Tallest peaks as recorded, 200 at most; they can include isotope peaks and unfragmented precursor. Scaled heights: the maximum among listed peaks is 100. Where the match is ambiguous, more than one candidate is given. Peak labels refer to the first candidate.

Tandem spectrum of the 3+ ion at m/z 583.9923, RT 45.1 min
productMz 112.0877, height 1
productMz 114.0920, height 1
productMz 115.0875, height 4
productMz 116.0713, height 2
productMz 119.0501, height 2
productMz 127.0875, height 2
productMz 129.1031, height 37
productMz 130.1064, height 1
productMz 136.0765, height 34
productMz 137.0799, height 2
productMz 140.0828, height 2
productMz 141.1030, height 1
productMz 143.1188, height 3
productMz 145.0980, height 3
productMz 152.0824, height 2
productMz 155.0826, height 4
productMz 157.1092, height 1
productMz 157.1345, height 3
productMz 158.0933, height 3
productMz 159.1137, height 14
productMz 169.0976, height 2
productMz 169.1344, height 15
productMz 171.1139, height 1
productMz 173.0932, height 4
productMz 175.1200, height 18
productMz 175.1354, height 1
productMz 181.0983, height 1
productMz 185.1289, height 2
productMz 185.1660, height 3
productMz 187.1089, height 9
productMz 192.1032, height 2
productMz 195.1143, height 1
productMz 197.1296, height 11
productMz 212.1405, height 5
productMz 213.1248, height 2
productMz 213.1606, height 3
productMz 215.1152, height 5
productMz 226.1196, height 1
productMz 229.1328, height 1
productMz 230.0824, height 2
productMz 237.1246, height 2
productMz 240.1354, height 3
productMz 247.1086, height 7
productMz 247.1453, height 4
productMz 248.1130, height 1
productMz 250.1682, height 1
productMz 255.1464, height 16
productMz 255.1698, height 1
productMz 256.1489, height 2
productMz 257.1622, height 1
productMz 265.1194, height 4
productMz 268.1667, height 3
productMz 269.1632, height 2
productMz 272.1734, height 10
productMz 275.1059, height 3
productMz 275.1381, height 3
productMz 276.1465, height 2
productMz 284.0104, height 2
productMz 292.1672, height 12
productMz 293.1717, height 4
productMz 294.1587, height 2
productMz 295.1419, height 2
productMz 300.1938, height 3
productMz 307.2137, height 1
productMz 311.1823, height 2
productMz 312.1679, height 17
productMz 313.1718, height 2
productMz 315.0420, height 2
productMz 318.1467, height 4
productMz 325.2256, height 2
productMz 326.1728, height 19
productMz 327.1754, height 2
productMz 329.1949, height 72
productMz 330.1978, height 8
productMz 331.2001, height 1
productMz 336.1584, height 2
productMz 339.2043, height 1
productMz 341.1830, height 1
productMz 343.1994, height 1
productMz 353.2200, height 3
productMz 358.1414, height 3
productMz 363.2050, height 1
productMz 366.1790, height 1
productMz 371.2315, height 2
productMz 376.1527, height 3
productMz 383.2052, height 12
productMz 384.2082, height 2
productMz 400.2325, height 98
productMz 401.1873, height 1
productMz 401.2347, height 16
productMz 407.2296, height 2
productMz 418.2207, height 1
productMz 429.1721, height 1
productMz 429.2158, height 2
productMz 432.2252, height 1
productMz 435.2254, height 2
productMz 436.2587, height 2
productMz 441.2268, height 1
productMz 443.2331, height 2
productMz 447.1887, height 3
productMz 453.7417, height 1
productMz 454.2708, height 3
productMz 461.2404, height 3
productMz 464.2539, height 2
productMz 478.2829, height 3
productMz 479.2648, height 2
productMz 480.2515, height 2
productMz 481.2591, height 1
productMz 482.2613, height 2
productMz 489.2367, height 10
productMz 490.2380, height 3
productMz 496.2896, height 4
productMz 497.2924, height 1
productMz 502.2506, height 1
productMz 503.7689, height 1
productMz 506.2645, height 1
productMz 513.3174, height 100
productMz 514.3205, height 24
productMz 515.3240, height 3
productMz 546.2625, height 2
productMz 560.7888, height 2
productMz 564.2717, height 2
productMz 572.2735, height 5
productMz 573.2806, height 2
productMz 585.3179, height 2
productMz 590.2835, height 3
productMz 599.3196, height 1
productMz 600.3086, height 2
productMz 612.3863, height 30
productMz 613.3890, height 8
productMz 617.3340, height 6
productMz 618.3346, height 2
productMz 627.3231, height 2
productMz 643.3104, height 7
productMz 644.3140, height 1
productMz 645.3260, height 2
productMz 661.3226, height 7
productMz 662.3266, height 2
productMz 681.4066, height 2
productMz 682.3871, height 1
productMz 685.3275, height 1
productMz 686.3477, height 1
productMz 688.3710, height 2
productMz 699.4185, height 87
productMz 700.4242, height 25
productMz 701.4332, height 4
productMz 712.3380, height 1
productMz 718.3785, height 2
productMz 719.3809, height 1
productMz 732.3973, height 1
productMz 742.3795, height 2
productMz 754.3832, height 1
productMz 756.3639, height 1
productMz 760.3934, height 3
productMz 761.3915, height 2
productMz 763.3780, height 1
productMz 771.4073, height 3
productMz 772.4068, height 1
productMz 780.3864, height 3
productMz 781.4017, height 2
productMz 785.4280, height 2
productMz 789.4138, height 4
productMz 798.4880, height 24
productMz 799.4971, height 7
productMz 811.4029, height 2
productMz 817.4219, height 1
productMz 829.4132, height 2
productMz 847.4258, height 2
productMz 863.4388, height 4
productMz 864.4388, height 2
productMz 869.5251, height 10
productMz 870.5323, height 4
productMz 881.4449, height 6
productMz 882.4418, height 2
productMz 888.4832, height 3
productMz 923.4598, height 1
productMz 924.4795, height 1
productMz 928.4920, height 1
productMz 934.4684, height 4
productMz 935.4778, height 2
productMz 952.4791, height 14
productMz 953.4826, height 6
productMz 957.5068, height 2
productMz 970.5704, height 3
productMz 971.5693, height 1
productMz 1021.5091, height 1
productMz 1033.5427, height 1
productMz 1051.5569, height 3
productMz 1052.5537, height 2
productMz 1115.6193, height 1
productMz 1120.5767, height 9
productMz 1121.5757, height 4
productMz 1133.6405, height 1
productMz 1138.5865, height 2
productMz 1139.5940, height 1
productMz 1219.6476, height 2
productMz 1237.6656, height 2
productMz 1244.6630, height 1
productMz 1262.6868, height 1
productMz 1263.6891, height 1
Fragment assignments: 112.09 = immonium R-NH3, 127.09 = int(GP-CO), 136.08 = immonium Y, 137.08 = immonium Y iso1, 143.12 = int(AV-CO), 145.10 = int(TA-CO), 155.08 = int(GP), 157.11 = y1-H2O, 157.13 = int(LA-CO), 158.09 = y1-NH3, 159.11 = int(VS-CO), 169.10 = int(VS-H2O), 169.13 = int(PV-CO), 171.11 = int(AV), 173.09 = int(TA), 175.12 = y1, 185.13 = int(LA), 185.17 = int(VL-CO), 187.11 = int(VS), 195.11 = b3(2+), 197.13 = int(PV), 213.16 = int(VL), 226.12 = int(AGP), 237.12 = int(YT-CO), 247.11 = int(YT-H2O), 248.11 = int(YT-H2O) iso1, 255.15 = y2-NH3, 256.15 = y2-NH3 iso1, 257.16 = y5(2+), 265.12 = int(YT), 272.17 = y2, 275.14 = b2-NH3, 292.17 = b2, 293.17 = b2 iso1, 300.19 = int(SVL), 311.18 = y3-H2O, 312.17 = y3-NH3, 313.17 = y3-NH3 iso1, 318.15 = int(YTA-H2O), 325.23 = int(KPV), 326.17 = int(PVE), 327.18 = int(PVE) iso1, 329.19 = y3, 330.20 = y3 iso1, 331.20 = y3 iso2, 336.16 = int(YTA), 339.20 = int(LAGP), 371.23 = int(SVLA), 383.21 = y4-NH3, 384.21 = y4-NH3 iso1, 400.23 = y4, 401.23 = y4 iso1, 432.23 = b7-H2O(2+), 435.23 = int(YTAV), 441.23 = b7(2+), 454.27 = int(KPVE), 489.24 = int(PVEY), 490.24 = int(PVEY) iso1, 496.29 = y5-NH3, 497.29 = y5-NH3 iso1, 513.32 = y5, 514.32 = y5 iso1, 515.32 = y5 iso2, 560.79 = b10-H2O(2+), 590.28 = int(PVEYT), 599.32 = b5-H2O, 600.31 = b5-NH3, 612.39 = y6, 613.39 = y6 iso1, 617.33 = b5, 618.33 = b5 iso1, 661.32 = int(PVEYTA), 662.33 = int(PVEYTA) iso1, 681.41 = y7-H2O, 682.39 = y7-NH3, 699.42 = y7, 700.42 = y7 iso1, 701.43 = y7 iso2, 763.38 = b6-NH3, 798.49 = y8, 799.50 = y8 iso1, 863.44 = b7-H2O, 864.44 = b7-H2O iso1, 869.53 = y9, 870.53 = y9 iso1, 881.44 = b7, 882.44 = b7 iso1, 934.47 = b8-H2O, 935.48 = b8-H2O iso1, 952.48 = b8, 953.48 = b8 iso1, 970.57 = y10, 971.57 = y10 iso1, 1033.54 = b9-H2O, 1051.56 = b9, 1052.55 = b9 iso1, 1115.62 = y11-H2O, 1120.58 = b10-H2O, 1121.58 = b10-H2O iso1, 1133.64 = y11, 1138.59 = b10, 1139.59 = b10 iso1, 1219.65 = b11-H2O, 1244.66 = y12-H2O, 1262.69 = y12, 1263.69 = y12 iso1
Assignment: YKPVEYTAVSVLAGPR [95%]
Molecular formula: C81H128N20O23
Matched intensity: 81%
Bonds covered: 14 of 15
From protein: ADP-ribose pyrophosphatase, mitochondrial (NUDT9, Q9BW91)
Species: Homo sapiens
Order not shown by the fragments: Y1-K2

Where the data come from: Sampled organism(s): Homo sapiens. MS/MS fragmentation: HCD.